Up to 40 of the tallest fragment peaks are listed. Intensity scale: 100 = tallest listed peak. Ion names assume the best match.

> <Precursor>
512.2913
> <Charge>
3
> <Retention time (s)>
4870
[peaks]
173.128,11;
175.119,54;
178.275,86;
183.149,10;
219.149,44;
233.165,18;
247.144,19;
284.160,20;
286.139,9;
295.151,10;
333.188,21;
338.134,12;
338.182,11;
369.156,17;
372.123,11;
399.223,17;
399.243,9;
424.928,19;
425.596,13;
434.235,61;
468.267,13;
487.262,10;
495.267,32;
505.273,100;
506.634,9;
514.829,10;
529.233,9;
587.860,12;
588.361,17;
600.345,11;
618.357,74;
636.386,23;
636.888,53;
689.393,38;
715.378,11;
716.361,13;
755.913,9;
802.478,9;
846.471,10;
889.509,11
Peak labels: 175.119 [y1+]; 219.149 [a2+]; 247.144 [b2+]; 333.188 [y3+]; 434.235 [y4+]; 487.262 [y5-H2O+]; 505.273 [y5+]; 600.345 [y6-H2O+]; 618.357 [y6+]; 689.393 [y7+]; 715.378 [b7-H2O+]; 716.361 [b7-NH3+]; 802.478 [y8+]; 846.471 [b8+]; 889.509 [y9+]
Top candidate: FVLNTASLAIATTGR - very strong, 99%
Error: +0.4 ppm
Backbone bonds with an ion: 9 of 14
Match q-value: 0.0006
From protein: DNA replication licensing factor MCM3 (MCM3, P24279)
Organism: Saccharomyces cerevisiae
Precursor neutral mass: 1533.852 Da
Residues the ladder does not order: F1-V2, L3-A6, T13-G14

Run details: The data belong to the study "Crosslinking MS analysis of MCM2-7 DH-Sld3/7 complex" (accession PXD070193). Source species: Saccharomyces cerevisiae. The digesting enzyme was trypsin. The spectra were recorded on Orbitrap Fusion Lumos.